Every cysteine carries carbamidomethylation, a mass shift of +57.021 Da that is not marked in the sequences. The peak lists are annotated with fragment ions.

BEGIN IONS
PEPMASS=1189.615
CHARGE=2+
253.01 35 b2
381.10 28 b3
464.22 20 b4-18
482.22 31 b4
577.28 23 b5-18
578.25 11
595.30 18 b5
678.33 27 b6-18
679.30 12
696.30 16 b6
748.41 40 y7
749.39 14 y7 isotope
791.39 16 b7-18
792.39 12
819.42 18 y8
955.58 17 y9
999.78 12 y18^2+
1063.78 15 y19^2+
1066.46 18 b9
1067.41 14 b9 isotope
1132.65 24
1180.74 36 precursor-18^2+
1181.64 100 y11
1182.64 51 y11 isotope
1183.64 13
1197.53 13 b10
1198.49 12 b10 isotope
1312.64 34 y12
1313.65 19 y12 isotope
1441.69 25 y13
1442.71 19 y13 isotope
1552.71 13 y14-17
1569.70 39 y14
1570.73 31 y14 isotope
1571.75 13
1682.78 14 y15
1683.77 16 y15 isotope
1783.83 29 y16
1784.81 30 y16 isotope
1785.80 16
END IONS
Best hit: DHQTITIQEMPEK(+8)APAGQLPR(+10)
Match confidence: near certain
Modified residues: a heavy SILAC label on K13 and a heavy SILAC label on R21
Calculated monoisotopic mass: 2377.2179 Da
Intensity explained: 89%
Cleavages seen: 12 of 20
From protein: DNA replication licensing factor MCM3 (MCM3, P25205)
Protein positions: 195-215
Species: Homo sapiens
Measured neutral mass: 2377.215 Da
Order not shown by the fragments: D1-H2, P11-E12, P15-R21

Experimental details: Sample from Homo sapiens. Measurements were performed with Orbitrap Fusion as the instrument. MS2 resolution: low (0.5 m/z tolerance).